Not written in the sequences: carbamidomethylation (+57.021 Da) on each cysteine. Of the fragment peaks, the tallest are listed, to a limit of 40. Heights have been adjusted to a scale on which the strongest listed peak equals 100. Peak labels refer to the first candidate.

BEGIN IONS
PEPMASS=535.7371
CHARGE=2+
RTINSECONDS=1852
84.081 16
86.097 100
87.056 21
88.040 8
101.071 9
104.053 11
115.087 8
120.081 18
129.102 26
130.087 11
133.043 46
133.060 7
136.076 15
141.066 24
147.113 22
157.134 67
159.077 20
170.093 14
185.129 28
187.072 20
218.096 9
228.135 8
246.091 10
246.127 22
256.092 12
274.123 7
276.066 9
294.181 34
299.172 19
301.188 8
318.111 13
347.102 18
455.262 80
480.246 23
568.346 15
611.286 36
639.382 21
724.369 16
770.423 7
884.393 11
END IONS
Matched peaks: 147.113 y1; 294.181 y2; 480.246 y4; 611.286 y5; 724.369 y6; 884.393 y7; 187.072 b2; 347.102 b3; 129.102 y1-H2O; 130.087 y1-NH3; 159.077 a2; 318.111 int(MGE); 84.081 imm K-NH3; 86.097 imm L/I; 88.040 imm D; 104.053 imm M; 120.081 imm F; 133.043 imm C(cam)
Plausible peptides:
1) ADCLMGEFK, probability 99%
PTMs: only the fixed ones; Chemical formula: C45H71N11O15S2; Precursor mass error: +2.2 ppm; Intensity explained: 52%; Cleavages seen: 6 of 8; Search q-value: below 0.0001; Protein: Myoferlin (Myof, Q69ZN7); Protein positions: 273-281; Precursor neutral mass: 1069.460 Da; Order taken from the database: A1-D2, G6-E7

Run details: The sample derives from Mus musculus. Proteolysis: trypsin. Run on Q Exactive.